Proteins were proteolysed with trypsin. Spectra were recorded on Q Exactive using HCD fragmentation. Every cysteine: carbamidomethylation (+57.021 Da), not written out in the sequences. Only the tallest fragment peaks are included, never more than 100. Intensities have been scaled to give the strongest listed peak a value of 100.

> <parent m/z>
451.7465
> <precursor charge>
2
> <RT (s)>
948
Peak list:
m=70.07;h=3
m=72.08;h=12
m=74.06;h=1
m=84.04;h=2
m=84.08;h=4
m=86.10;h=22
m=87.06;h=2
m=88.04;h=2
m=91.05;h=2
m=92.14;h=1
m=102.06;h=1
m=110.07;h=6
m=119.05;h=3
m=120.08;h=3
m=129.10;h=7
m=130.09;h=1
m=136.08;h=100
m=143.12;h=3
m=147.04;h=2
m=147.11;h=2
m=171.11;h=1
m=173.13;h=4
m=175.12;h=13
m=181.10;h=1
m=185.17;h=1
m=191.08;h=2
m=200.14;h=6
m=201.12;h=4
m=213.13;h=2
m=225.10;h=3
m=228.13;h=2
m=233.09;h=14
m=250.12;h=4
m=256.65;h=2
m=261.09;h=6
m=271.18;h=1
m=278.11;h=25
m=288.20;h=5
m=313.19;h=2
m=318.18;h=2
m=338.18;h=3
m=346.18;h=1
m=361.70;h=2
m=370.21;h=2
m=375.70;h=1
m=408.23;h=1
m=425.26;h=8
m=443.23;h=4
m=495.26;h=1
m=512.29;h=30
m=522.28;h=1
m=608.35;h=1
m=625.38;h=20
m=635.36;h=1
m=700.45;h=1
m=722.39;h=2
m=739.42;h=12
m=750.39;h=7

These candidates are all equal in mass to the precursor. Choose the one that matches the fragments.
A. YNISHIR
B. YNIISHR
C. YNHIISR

A

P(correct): 99%
Assigned peaks: Imm-Y = 136.08, y4 = 512.29, b2 = 278.11, Imm-L/I = 86.10, y5 = 625.38, y1 = 175.12, y6 = 739.42, y3 = 425.26, b2-NH3 = 261.09, Imm-H = 110.07, NI-CO internal = 200.14, y2 = 288.20, IS internal = 201.12, IS-CO internal = 173.13, a2 = 250.12, parent-NH3 2+ = 443.23, SH internal = 225.10, ISH internal = 338.18, y6 2+ = 370.21, y5 2+ = 313.19, y6-NH3 = 722.39, y6-NH3 2+ = 361.70, Imm-N = 87.06, y4 2+ = 256.65, NI internal = 228.13, y3-NH3 = 408.23, y4-NH3 = 495.26, y2-NH3 = 271.18, y5-NH3 = 608.35